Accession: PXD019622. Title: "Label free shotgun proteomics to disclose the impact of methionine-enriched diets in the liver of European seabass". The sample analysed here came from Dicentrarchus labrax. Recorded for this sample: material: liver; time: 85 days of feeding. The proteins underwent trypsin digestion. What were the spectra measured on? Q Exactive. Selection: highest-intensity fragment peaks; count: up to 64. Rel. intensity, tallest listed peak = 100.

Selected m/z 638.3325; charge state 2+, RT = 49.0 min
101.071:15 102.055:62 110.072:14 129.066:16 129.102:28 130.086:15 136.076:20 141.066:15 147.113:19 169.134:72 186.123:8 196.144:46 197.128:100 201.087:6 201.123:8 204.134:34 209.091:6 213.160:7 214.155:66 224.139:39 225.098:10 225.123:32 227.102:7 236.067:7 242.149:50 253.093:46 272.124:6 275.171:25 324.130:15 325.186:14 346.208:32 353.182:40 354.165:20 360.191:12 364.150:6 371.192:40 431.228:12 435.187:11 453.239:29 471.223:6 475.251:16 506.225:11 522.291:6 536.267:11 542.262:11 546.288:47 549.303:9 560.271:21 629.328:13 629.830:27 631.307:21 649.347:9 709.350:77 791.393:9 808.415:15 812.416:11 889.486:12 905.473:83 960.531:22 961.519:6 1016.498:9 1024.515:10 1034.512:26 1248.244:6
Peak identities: y1 +K at 147.11, y2 +G at 204.13, y3 +A at 275.17, y4 +A at 346.21, y5 +E at 475.25, y6 +A at 546.29, y7 +Y at 709.35, y8 +V at 808.42, y9 +P at 905.47, y9(2+) at 453.24, y10 +E at 1034.51, b2 +QL at 242.15, b3 +E at 371.19, y1-H2O at 129.10, y1-NH3 at 130.09, y2-H2O at 186.12, y8-NH3 at 791.39, y10-H2O at 1016.50, b2-H2O at 224.14, b2-NH3 at 225.12, b3-H2O at 353.18, b3-NH3 at 354.17, b5-H2O at 549.30, a1 at 101.07, a2 at 214.16, precursor-H2O(2+) at 629.33, internal AG at 129.07, internal PV-CO at 169.13, internal PV at 197.13, internal AE at 201.09, internal EP-H2O at 209.09, internal EP at 227.10, internal AEA at 272.12, internal PVY at 360.19, internal YAE at 364.15, internal PVYA at 431.23, internal YAEA at 435.19, internal PVYAE at 560.27, internal PVYAEA at 631.31, E immonium at 102.06, Y immonium at 136.08
Leading candidate: QLEPVYAEAAGK
Estimated confidence: firm
Modified residues: none; Chemical formula: C57H90N14O19; Error: -0.2 ppm; Matched intensity: 78%; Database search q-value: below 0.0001; Source protein: Protein disulfide-isomerase (pdia2, A0A8C4IP19); Position in protein: 106-117